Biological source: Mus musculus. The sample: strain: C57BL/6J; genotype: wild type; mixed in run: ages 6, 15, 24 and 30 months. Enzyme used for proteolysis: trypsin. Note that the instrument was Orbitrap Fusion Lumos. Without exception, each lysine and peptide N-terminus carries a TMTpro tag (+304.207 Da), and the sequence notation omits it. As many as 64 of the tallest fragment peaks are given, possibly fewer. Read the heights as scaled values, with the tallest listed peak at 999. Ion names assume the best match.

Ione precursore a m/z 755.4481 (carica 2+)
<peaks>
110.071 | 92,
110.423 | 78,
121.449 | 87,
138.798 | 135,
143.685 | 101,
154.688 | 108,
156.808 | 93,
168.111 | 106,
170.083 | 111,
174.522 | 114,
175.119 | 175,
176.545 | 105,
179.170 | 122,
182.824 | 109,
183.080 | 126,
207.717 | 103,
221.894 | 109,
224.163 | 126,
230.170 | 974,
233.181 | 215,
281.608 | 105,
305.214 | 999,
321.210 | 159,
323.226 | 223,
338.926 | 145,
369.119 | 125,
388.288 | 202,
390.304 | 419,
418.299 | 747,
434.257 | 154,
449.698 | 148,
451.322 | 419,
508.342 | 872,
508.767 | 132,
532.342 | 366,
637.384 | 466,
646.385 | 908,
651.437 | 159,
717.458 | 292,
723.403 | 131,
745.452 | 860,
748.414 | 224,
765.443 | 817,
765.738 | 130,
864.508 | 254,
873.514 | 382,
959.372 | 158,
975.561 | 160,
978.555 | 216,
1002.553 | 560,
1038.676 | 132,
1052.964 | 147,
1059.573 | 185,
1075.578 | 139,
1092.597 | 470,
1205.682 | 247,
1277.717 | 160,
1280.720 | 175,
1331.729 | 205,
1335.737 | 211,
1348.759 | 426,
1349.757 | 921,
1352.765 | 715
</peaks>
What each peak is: {"y1 +K": 451.322, "y2 +G": 508.342, "y3 +E": 637.384, "y4 +Q": 765.443, "y5 +V": 864.508, "y6 +N": 978.555, "y7 +N": 1092.597, "b1 +L": 418.299, "b2 +N": 532.342, "b3 +N": 646.385, "b4 +V": 745.452, "b5 +Q": 873.514, "b6 +E": 1002.553, "b7 +G": 1059.573, "y4-NH3": 748.414, "y7-NH3": 1075.578, "a1": 390.304, "a4": 717.458, "intact tag": 305.214}
Top hit: LNNVQEGK
P(correct): 99%
PTMs: only the fixed ones; Molecular formula: C53[13C]14H114N14[15N]4O20; Calculated monoisotopic mass: 1508.8808 Da; Bond coverage: 7 of 7; From protein: Leucine-rich repeat serine/threonine-protein kinase 2 (Lrrk2, Q5S006); Location: 25-32; Species: Mus musculus; Residues whose order the peaks leave open: none